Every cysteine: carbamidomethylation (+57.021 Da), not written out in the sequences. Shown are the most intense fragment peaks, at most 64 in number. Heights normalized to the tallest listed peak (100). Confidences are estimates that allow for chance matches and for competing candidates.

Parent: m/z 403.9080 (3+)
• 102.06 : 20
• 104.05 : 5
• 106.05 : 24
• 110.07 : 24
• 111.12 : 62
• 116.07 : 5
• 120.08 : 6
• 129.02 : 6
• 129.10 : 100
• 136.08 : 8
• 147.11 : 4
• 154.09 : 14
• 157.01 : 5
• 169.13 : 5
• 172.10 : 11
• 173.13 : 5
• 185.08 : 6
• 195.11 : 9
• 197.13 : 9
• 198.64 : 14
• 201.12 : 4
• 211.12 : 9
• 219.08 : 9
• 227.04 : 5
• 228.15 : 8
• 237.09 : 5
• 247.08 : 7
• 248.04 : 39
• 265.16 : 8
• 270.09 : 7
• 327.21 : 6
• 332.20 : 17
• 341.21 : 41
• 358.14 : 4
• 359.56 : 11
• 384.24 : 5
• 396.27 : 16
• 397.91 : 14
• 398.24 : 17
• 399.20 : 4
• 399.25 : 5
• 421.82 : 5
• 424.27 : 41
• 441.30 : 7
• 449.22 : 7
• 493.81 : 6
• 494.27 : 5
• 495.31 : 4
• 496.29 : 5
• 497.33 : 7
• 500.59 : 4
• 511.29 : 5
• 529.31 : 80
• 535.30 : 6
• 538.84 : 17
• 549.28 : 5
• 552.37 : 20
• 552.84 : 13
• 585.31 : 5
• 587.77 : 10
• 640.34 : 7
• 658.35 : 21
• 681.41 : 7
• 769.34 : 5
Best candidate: ARPVKEPRGLS
Match probability: 99%
Mods: none
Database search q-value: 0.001
Protein match: ProSAAS (PCSK1N, Q9UHG2)
Residues: 34-44
Taxon: Homo sapiens
Observed mass: 1208.702 Da
Ion assignments: 102.06 -> Imm-E | 106.05 -> y1 | 201.12 -> y2-H2O | 211.12 -> b2-NH3 | 228.15 -> b2 | 265.16 -> y5(2+) | 332.20 -> b6-H2O(2+) | 341.21 -> b6(2+) | 396.27 -> a4 | 397.91 -> parent-H2O(3+) | 398.24 -> parent-H2O(3+) 13C | 424.27 -> b4 | 496.29 -> b9(2+) | 529.31 -> y5 | 552.37 -> b5 | 552.84 -> b10(2+) | 640.34 -> y6-H2O | 658.35 -> y6 | 681.41 -> b6

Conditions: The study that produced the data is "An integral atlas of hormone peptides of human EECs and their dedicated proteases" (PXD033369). The material is from Homo sapiens. Lysates: urea lysis, methanol/chloroform peptide extraction; supernatants acidified. Reduction/alkylation, Oasis HLB SPE. Nano-LC C18 (Poroshell 50 cm), 95 min gradient, Orbitrap Exploris 480 DDA, stepped HCD. Experimental condition: genotype: wild type. Undigested sample; no protease applied. Data acquired on Orbitrap Exploris 480.